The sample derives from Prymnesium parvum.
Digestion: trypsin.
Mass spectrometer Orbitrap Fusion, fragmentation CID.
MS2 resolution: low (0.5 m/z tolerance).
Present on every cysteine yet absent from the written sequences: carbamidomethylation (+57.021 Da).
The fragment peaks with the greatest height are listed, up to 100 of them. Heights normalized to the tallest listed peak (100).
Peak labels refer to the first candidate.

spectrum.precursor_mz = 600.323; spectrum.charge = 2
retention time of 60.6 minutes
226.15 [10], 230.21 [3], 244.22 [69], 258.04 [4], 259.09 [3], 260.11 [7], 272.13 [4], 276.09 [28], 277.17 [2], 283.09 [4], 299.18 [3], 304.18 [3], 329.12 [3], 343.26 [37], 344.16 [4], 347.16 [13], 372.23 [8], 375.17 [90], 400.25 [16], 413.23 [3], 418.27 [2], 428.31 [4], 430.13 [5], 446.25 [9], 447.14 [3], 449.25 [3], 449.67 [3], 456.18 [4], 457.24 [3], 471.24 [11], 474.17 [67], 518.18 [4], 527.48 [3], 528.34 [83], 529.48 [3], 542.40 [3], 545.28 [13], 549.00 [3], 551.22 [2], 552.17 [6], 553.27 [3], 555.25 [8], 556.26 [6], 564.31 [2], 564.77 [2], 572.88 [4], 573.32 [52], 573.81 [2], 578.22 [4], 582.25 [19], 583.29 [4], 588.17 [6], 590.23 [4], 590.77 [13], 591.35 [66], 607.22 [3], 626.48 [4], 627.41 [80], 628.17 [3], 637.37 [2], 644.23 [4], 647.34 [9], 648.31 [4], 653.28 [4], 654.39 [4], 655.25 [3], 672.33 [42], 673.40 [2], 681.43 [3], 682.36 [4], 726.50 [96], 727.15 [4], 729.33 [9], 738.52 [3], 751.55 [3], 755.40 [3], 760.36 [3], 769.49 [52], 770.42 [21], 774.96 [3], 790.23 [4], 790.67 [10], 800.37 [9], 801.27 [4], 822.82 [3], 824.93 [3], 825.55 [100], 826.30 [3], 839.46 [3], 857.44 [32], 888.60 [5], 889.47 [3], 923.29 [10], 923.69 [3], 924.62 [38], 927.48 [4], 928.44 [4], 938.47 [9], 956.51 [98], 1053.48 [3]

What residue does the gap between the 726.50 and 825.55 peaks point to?
For a gap of 99.05, the match is valine (V), with residue mass 99.07.

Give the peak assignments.
ion	m/z
y2-18	226.15
y2	244.22
b2-18	258.04
b2	276.09
y3	343.26
a3	347.16
b3	375.17
y4	400.25
a4	446.25
b4-18	456.18
y5	471.24
b4	474.17
y6	528.34
y6 13C	529.48
a5	545.28
b5-18	555.25
b5	573.32
precursor-18^2	591.35
y7	627.41
b6-18	654.39
b6	672.33
b6 13C	673.40
y8	726.50
b7	729.33
b8	800.37
b8 13C	801.27
y9	825.55
b9-18	839.46
b9	857.44
y10	924.62
b10-18	938.47
b10	956.51
b11	1053.48

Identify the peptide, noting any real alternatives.
#1 CDVVVVGAGVPK [0.99]